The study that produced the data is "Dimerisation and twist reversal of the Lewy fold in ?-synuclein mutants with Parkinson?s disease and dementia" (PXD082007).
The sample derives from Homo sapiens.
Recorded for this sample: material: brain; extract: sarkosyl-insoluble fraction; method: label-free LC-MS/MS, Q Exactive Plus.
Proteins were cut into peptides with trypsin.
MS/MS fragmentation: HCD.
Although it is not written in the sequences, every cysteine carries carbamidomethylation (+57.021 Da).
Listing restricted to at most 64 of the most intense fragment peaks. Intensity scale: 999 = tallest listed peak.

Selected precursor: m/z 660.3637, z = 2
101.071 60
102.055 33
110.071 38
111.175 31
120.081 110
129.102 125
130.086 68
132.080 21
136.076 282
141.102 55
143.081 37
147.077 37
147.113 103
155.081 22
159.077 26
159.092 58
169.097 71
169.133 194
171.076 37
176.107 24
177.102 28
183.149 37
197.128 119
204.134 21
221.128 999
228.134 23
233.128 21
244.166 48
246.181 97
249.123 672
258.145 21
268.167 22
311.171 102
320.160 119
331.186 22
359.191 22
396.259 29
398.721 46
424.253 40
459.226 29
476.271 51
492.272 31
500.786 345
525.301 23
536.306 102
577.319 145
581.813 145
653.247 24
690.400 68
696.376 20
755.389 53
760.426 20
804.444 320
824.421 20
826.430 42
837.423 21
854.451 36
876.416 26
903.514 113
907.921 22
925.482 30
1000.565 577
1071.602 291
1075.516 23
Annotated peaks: 102.055: imm(E), 120.081: imm(F), 129.102: y1-H2O, 130.086: y1-NH3, 141.102: internal AP-CO, 147.113: y1, 169.097: internal AP, 169.133: internal PV-CO, 197.128: internal PV, 221.128: a2, 228.134: internal NI, 246.181: y2, 249.123: b2, 268.167: internal APV, 311.171: internal PVN, 320.160: b3, 424.253: internal PVNI, 476.271: y4, 492.272: y9-NH3++, 500.786: y9++, 525.301: internal PVNIT, 536.306: y10++, 577.319: y5, 690.400: y6, 804.444: y7, 903.514: y8, 1000.565: y9, 1071.602: y10
Peptide matches:
1. TFAPVNITTEVK - very strong
Precursor error: -0.3 ppm
Matched intensity: 77%
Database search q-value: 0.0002
Neutral mass: 1318.713 Da
Specificity: one end was not made by the enzyme